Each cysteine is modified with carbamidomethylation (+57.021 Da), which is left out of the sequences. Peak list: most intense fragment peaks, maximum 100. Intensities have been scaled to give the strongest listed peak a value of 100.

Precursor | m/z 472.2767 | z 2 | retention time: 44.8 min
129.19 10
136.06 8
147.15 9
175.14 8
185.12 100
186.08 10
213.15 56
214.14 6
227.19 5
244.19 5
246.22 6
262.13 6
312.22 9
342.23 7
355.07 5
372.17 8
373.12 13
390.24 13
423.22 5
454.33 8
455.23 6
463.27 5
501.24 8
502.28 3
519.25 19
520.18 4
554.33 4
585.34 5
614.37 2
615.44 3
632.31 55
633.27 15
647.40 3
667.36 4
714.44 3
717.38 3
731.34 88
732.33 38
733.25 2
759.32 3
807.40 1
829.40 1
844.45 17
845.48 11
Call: VLVLEQDK
Probability correct: 99%
Modifications: none | Molecular formula: C42H74N10O14 | Monoisotopic mass: 942.5386 Da | Precursor mass error: +0.3 ppm | Explained intensity: 83% | Bond coverage: 7 of 7 | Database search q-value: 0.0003 | Species: Danio rerio | Measured neutral mass: 942.539 Da | Order not shown by the fragments: none
Peak identities: {"129.19": "y1-18", "147.15": "y1", "185.12": "a2", "213.15": "b2", "244.19": "y2-18", "262.13": "y2", "312.22": "b3", "372.17": "y3-18", "373.12": "y3-17", "390.24": "y3", "463.27": "precursor-18^2", "501.24": "y4-18", "519.25": "y4", "520.18": "y4 isotope", "554.33": "b5", "614.37": "y5-18", "632.31": "y5", "633.27": "y5 isotope", "714.44": "y6-17", "731.34": "y6", "732.33": "y6 isotope", "844.45": "y7", "845.48": "y7 isotope"}

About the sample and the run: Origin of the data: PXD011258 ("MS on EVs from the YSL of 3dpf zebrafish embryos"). The sample is from Danio rerio. Recorded for this sample: material: extracellular vesicles. Proteolysis: trypsin. Spectra were recorded on LTQ Orbitrap using HCD fragmentation. Low-resolution MS/MS; allow 0.5 m/z on fragment masses.